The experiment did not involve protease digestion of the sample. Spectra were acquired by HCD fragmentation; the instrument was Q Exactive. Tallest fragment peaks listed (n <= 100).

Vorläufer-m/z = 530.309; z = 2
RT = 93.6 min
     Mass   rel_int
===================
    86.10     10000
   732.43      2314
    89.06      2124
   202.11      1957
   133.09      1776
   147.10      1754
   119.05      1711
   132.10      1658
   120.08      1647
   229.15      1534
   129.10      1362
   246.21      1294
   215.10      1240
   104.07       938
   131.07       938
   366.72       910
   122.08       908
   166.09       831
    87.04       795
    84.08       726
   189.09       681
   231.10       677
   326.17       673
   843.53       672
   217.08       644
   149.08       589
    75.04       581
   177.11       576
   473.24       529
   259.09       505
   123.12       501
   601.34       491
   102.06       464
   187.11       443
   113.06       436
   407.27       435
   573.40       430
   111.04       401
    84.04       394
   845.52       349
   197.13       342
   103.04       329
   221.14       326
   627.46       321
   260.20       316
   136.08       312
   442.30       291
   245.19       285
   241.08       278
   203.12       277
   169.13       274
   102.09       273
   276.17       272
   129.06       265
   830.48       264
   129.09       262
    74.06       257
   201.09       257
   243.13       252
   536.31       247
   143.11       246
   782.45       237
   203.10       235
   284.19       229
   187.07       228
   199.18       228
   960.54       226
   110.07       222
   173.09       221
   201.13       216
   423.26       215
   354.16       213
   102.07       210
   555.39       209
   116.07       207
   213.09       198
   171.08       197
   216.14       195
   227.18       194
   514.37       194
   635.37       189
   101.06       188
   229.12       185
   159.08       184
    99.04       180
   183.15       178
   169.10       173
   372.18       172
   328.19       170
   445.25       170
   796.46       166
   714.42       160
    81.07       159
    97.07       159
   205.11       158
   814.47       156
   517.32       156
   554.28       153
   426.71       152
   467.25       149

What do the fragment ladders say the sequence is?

Precursor (2+) at m/z 530.309: neutral mass 1058.603 Da.

For the y series, read from the C-terminus and start from water plus a proton (19.018):
y1 132.10: +113.08 = L/I
y2 260.20: +128.10 = K
y3 407.27: +147.07 = F
y4 536.31: +129.04 = E
y5 635.37: +99.06 = V
y6 732.43: +97.06 = P
y7 845.52: +113.09 = L/I
y8 960.54: +115.02 = D
Beyond the last y ion, up to the whole peptide (MH+): 99.07 = V

Starting from a proton (1.007), the b series reads from the N-terminus:
b2 215.10: +214.09 = possibly D + V (order not shown)
b3 328.19: +113.09 = L/I

It matches VDIPVEFKL, which is 1058.601 Da by calculation. The masses do not tell L from I, so that choice is not read from the ladders.

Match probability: 99%
Fragment ions: 84.04 [immonium E-H2O], 84.08 [immonium K-NH3], 86.10 [immonium L/I], 102.06 [immonium E], 120.08 [immonium F], 132.10 [y1], 187.11 [a2], 215.10 [b2], 260.20 [y2], 326.17 [internal-DIP], 328.19 [b3], 366.72 [y6^2], 407.27 [y3], 423.26 [y7^2], 473.24 [internal-PVEF], 536.31 [y4], 601.34 [internal-PVEFK], 635.37 [y5], 714.42 [y6-H2O], 732.43 [y6], 845.52 [y7], 960.54 [y8]